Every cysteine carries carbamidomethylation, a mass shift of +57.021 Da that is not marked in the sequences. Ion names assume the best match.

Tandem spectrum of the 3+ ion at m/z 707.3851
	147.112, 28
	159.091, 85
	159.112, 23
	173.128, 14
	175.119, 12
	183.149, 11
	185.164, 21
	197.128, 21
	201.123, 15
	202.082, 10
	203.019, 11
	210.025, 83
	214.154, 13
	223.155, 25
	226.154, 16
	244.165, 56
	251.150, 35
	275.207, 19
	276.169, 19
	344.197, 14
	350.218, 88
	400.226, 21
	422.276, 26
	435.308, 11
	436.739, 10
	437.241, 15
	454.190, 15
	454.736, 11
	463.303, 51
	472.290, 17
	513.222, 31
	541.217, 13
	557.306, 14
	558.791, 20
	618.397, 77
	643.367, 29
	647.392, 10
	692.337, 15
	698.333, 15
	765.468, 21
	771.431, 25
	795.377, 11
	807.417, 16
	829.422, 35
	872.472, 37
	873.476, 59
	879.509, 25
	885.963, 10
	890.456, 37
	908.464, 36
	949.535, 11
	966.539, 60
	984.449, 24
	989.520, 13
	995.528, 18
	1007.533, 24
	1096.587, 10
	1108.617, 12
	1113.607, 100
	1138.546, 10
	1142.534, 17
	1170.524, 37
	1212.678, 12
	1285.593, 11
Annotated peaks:
147.112 y1
275.207 y2
422.276 y3
618.397 y5
765.468 y6
879.509 y7
966.539 y8
1113.607 y9
557.306 y9^2
1212.678 y10
829.422 y14^2
885.963 y15^2
350.218 b3
463.303 b4
647.392 b6
807.417 b7
908.464 b8
454.736 b8^2
1007.533 b9
1096.587 y9-NH3
890.456 b8-H2O
989.520 b9-H2O
185.164 a2
435.308 a4
173.128 int TV-CO
197.128 int PV
201.123 int TV
202.082 int SN
223.155 int HL-CO
251.150 int HL
276.169 int FK
344.197 int FPV
472.290 int PVFK
Potential peptides:
- LVHLPSCTVFSNFPVFKK (very strong, 99%)
PTMs: only the fixed ones
Mass error: +2.2 ppm
Cleavages seen: 13 of 17
Taxon: Mus musculus
Observed mass: 2119.133 Da
Order not shown by the fragments: L1-H3, P5-S6, P14-V15

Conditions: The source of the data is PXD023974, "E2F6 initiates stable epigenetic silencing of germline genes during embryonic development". Sample source (organism): Mus musculus. Conditions of this sample: strain: E14TG2a embryonic stem cells; material: nuclear extract; genotype: 3xHA-E2F6 expressing; treatment: anti-HA immunoprecipitation. Tandem mass spectra were obtained on Q Exactive Plus.